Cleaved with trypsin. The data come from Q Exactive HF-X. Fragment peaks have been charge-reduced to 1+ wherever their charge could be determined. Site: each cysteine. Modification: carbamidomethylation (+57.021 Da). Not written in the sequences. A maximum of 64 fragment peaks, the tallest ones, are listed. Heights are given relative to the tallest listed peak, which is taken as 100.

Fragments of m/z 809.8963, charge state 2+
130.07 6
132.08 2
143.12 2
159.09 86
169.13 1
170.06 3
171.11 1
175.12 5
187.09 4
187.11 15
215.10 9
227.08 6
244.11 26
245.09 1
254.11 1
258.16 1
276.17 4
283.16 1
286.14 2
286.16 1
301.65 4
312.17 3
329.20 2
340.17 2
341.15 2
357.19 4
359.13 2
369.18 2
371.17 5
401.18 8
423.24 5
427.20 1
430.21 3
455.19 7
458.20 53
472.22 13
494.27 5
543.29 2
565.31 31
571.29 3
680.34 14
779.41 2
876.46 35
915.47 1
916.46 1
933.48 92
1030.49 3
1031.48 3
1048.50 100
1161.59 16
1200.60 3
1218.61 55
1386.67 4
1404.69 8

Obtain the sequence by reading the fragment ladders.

Since the precursor at m/z 809.8963 has charge 2+, its neutral mass is 1617.778 Da.

Reading from the C-terminal end, the y series starts at water plus a proton (19.018):
y1 175.12: +156.10 = R
y2 276.17: +101.05 = T
y3 423.24: +147.07 = F
y4 494.27: +71.03 = A
y5 565.31: +71.04 = A
y6 680.34: +115.03 = D
y7 779.41: +99.07 = V
y8 876.46: +97.05 = P
y9 933.48: +57.02 = G
y10 1048.50: +115.02 = D
y11 1161.59: +113.09 = L/I
y12 1218.61: +57.02 = G
y13 1404.69: +186.08 = W
Subtracting the last y ion from MH+: 214.10 = a mass that would fit D + V

From the N-terminus, the b series, with one proton (1.007) as its origin:
b2 215.10: +214.09 = a mass that would fit D + V
b3 401.18: +186.08 = W
b4 458.20: +57.02 = G
b5 571.29: +113.09 = L/I

So far the sequence reads [214.09 Da]WGLDGPVDAAFTR, with masses in place of the unread parts. L stands for leucine or isoleucine, which have the same mass.

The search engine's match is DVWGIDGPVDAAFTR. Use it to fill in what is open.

- DV: calculated 214.095, observed 214.09
Its calculated mass is 1617.779 Da, and the precursor gives 1617.778.

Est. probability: 0.99
What each peak is:
1048.50	y10
933.48	y9
159.09	immonium W
1218.61	y12
458.20	b4
876.46	y8
565.31	y5
244.11	internal-WG
1161.59	y11
187.11	a2
680.34	y6
472.22	internal-WGID
215.10	b2
1404.69	y13
401.18	b3
423.24	y3
175.12	y1
494.27	y4
357.19	internal-WGI
276.17	y2
1386.67	y13-H2O
1200.60	y12-H2O
1030.49	y10-H2O
430.21	a4
1031.48	y10-NH3
571.29	b5
143.12	internal-GI-CO
543.29	a5
779.41	y7
286.14	internal-GID
369.18	internal-DGPV
916.46	y9-NH3
171.11	internal-GI
258.16	internal-VW-CO
286.16	internal-VW
915.47	y9-H2O